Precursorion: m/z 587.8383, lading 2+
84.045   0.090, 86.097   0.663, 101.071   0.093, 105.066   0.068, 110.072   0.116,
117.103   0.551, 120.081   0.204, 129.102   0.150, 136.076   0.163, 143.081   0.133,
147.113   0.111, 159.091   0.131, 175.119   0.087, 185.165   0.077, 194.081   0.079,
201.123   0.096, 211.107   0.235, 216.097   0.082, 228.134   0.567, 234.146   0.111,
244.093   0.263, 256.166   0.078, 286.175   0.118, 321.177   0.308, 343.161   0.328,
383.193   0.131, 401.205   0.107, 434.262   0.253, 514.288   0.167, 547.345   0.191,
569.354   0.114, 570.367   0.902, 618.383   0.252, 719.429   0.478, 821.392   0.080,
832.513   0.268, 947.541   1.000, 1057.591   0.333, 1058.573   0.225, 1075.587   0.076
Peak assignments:
m/z 147.113: y1
m/z 234.146: y2
m/z 321.177: y3
m/z 434.262: y4
m/z 547.345: y5
m/z 618.383: y6
m/z 719.429: y7
m/z 832.513: y8
m/z 947.541: y9
m/z 228.134: b2
m/z 343.161: b3
m/z 129.102: y1-H2O
m/z 1057.591: y10-H2O
m/z 1058.573: y10-NH3
m/z 211.107: b2-NH3
m/z 201.123: int(LS)
m/z 216.097: int(QD-CO)
m/z 244.093: int(QD)
m/z 286.175: int(LTA)
m/z 401.205: int(DLTA)
m/z 84.045: immonium Q-NH3
m/z 86.097: immonium L/I
m/z 101.071: immonium Q
Candidate: VQDLTALLSSK
Est. probability: 99%
Not ruled out: nothing close
Monoisotopic mass: 1173.6605 Da | Precursor mass error: +1.3 ppm | Intensity explained: 67% | Bonds covered: 9 of 10 | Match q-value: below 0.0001 | Order taken from the database: V1-Q2

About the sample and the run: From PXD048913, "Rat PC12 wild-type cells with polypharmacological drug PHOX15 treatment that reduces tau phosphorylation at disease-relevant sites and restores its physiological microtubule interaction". The sample was prepared from Rattus norvegicus. The protease here was trypsin. The instrument was Q Exactive.